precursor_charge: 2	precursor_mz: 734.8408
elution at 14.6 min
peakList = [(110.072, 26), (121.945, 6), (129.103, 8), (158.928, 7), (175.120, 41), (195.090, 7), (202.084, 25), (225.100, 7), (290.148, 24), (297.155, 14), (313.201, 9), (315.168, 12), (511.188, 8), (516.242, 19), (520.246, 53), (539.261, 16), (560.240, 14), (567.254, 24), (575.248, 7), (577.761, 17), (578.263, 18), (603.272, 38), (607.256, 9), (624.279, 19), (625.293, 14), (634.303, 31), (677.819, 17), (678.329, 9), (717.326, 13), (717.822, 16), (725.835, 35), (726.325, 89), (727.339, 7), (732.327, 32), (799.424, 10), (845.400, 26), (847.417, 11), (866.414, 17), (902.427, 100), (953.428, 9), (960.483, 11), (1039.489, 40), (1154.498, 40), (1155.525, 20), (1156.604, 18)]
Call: NSIDHGIESPEDR 0.99
Formula: C59H93N19O25
Monoisotopic mass: 1467.6590 Da
Error: +5.5 ppm
Matched intensity: 82%
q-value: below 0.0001
Protein: Chemotaxis protein CheA (C3Y92_01645, A0A4V0YQE4)
Position in protein: 450-462
Residues the ladder does not order: P10-E11
Peak assignments: 110.072 Imm-H, 175.120 y1, 195.090 internal-HG, 202.084 b2, 290.148 y2, 297.155 b3-H2O, 315.168 b3, 516.242 y4, 520.246 y9²⁺, 539.261 a5, 567.254 b5, 577.761 y10²⁺, 578.263 y10²⁺ iso1, 603.272 y5, 607.256 b6-NH3, 624.279 b6, 625.293 y11-H2O²⁺, 634.303 y11²⁺, 677.819 y12²⁺, 725.835 precursor-H2O²⁺, 726.325 precursor-NH3²⁺, 732.327 y6, 845.400 y7, 866.414 b8, 902.427 y8, 953.428 b9, 1039.489 y9, 1154.498 y10

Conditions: Conditions of this sample: material: cells; genotype: wild type; treatment: electron donor: methanol; dose: 20 mM; medium: sulfate basal medium with cobalt and vitamin B12; time: mid-exponential phase. The digesting enzyme was trypsin. Recorded with HCD fragmentation (instrument: Orbitrap Exploris 480).